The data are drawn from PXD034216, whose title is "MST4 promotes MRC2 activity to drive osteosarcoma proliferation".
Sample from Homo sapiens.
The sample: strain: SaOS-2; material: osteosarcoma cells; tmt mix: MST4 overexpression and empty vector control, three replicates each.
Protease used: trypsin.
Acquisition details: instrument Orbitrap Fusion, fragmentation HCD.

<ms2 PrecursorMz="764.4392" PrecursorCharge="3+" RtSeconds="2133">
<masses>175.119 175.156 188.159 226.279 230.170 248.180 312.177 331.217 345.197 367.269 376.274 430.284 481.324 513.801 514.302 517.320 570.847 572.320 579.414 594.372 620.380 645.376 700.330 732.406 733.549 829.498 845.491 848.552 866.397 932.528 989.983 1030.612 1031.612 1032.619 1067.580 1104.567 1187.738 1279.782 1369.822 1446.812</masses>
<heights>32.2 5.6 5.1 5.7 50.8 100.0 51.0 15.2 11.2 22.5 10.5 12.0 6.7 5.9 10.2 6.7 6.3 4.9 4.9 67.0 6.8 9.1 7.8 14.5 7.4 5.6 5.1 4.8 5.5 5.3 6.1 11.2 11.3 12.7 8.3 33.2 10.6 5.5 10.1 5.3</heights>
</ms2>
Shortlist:
* [TMT6plex]-TVSQSISGDPEIDK[TMT6plex]K[TMT6plex] [99%]
Theoretical neutral mass: 2290.2989 Da | Explained intensity: 45% | Backbone bonds with an ion: 12 of 14 | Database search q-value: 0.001 | Protein's organism: Homo sapiens
Fragment annotation: 230.170 intact tag, 331.217 b1+, 367.269 y2++, 376.274 y1+, 430.284 b2+, 481.324 y4++, 517.320 b3+, 594.372 y6++, 645.376 b4+, 732.406 b5+, 845.491 b6+, 848.552 y3+, 932.528 b7+, 1104.567 b9+, 1187.738 y6+, 1446.812 y9+